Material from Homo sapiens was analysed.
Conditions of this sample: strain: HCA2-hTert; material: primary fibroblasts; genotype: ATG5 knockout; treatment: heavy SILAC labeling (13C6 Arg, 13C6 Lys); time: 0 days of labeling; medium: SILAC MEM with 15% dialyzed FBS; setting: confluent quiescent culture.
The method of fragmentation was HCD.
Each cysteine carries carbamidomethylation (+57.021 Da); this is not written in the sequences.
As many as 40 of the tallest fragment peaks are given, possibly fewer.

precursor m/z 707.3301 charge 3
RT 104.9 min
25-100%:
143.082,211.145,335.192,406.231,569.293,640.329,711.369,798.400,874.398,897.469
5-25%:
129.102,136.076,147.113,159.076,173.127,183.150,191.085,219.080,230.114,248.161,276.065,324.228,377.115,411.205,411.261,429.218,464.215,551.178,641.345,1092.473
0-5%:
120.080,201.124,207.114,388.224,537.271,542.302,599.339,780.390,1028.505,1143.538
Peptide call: SMPLISSTCDMVSAAYASTK
Confidence: confident
Other candidates: none
Molecular formula: C88H146N22O32S3 | Explained intensity: 87% | Organism: Homo sapiens | Order not shown by the fragments: S1-M2, P3-L4, S6-C9
Interpreted peaks:
ion	m/z
y1-H2O	129.102
Imm-Y	136.076
int AA	143.082
y1	147.113
int SA	159.076
int IS-CO	173.127
int PL-CO	183.150
a2	191.085
int IS	201.124
int PL	211.145
b2	219.080
int SAA	230.114
y2	248.161
int CD	276.065
int PLI	324.228
y3	335.192
int TCD	377.115
y4-H2O	388.224
y4	406.231
b4-H2O	411.205
int PLIS	411.261
b4	429.218
b5	542.302
y5	569.293
int PLISST	599.339
y6	640.329
y7	711.369
y8-H2O	780.390
y8	798.400
y9	897.469
y10	1028.505
b10	1092.473
y11	1143.538